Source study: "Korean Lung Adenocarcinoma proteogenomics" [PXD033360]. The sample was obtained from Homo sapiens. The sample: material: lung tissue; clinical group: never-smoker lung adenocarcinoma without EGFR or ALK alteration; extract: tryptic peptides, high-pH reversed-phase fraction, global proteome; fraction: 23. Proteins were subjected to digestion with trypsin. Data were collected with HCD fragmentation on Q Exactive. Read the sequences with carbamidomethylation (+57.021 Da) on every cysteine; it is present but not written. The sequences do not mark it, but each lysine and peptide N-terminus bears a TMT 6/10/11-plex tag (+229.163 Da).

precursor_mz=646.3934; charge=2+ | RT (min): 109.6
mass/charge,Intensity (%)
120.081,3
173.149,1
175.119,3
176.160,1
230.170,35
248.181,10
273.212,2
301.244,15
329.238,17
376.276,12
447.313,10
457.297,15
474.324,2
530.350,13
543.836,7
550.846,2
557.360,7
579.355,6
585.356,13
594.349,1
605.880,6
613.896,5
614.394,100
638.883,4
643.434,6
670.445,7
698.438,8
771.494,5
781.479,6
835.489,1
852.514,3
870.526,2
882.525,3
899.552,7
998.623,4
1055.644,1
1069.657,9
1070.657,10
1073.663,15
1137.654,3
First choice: VQQLM[Oxidation]AK, almost certain, 99%
Elemental formula: C51[13C]8H104N12[15N]2O15S
Calculated monoisotopic mass: 1290.7735 Da
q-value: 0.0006
Protein match: Eukaryotic translation initiation factor 4 gamma 1 (EIF4G1, Q04637)
Position in protein: 1020-1026
Stretches of unproven order: none
Peaks accounted for: y1 (376.276), y2 (447.313), y3 (594.349), y5 (835.489), b1 (329.238), b2 (457.297), b3 (585.356), b4 (698.438), y3-CH4SO (530.350), y4-CH4SO (643.434), y5-CH4SO (771.494), y6-CH4SO (899.552), b5-CH4SO (781.479), b6-CH4SO (852.514), a1 (301.244), a3 (557.360), a4 (670.445), precursor-CH4SO²⁺ (614.394), tag ion (230.170)